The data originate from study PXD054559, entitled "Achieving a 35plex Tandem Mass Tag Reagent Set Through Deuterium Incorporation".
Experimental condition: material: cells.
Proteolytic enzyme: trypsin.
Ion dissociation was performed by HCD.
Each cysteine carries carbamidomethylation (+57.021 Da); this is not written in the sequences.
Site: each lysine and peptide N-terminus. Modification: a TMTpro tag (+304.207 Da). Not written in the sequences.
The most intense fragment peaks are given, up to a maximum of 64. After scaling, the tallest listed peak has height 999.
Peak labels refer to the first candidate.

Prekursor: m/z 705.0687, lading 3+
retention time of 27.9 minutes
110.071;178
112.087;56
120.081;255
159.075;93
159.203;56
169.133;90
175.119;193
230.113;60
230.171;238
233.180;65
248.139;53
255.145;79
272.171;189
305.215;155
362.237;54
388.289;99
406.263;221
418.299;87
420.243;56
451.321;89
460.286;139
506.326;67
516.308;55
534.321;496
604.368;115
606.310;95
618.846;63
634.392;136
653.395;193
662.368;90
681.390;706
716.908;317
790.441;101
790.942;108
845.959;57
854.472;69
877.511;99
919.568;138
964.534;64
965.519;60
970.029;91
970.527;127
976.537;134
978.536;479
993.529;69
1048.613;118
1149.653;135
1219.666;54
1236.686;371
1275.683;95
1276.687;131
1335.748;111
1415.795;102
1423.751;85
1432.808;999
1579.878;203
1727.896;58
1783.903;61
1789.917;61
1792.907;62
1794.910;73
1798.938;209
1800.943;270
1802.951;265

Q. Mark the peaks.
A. 175.119 y1, 272.171 y2, 919.568 y5, 460.286 y5²⁺, 1048.613 y6, 1149.653 y7, 1236.686 y8, 618.846 y8²⁺, 1335.748 y9, 1432.808 y10, 716.908 y10²⁺, 1579.878 y11, 790.441 y11²⁺, 854.472 y12²⁺, 406.263 b1, 534.321 b2, 681.390 b3, 877.511 b5, 964.534 b6, 255.145 y2-NH3, 1219.666 y8-NH3, 845.959 y12-NH3²⁺, 516.308 b2-H2O, 506.326 a2, 653.395 a3, 112.087 imm. R-NH3, 120.081 imm. F, 305.215 whole tag, 790.942 y11²⁺ 13C

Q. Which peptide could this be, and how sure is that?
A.
1. TQFPVSTESQKPR - 0.99

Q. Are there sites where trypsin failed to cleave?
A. None.

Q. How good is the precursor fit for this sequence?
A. Calc. m/z 705.0681, error +0.9 ppm.

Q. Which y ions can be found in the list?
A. y1, y2, y5, y6, y7, y8, y9, y10, y11 and y12.